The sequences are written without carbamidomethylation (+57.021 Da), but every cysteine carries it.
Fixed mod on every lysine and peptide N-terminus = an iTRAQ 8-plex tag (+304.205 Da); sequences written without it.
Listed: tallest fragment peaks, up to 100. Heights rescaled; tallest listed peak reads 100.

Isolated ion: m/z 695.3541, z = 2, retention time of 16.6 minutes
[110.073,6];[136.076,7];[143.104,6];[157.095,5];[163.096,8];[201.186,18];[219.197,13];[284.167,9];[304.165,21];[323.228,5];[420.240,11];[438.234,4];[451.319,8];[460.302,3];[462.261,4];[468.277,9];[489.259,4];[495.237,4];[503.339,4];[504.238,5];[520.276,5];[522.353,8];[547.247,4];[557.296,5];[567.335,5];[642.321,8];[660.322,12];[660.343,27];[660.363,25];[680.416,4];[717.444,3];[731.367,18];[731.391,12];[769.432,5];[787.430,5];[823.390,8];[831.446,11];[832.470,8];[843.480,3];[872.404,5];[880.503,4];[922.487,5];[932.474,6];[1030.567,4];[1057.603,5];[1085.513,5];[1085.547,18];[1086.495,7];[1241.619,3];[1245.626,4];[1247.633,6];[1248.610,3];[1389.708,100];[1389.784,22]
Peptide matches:
1. YVLYQDER - 90%
Modifications: only the fixed ones | Elemental formula: C56[13C]7H96N15[15N]O19 | Theoretical neutral mass: 1388.7243 Da | Mass error: -22.0 ppm | Order not fixed by the main ion series: Q5-D6, E7-R8
Peak identities:
Imm-Y 136.076
y(2)+ 304.165
b(1)+ 468.277
y(4)+ 547.247
b(2)+ 567.335
b(3)+ 680.416
y(6)+ 823.390
b(4)+ 843.480

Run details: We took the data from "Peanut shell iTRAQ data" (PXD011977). Material from Arachis hypogaea was analysed. The proteins were cleaved with trypsin. Run on TripleTOF 5600.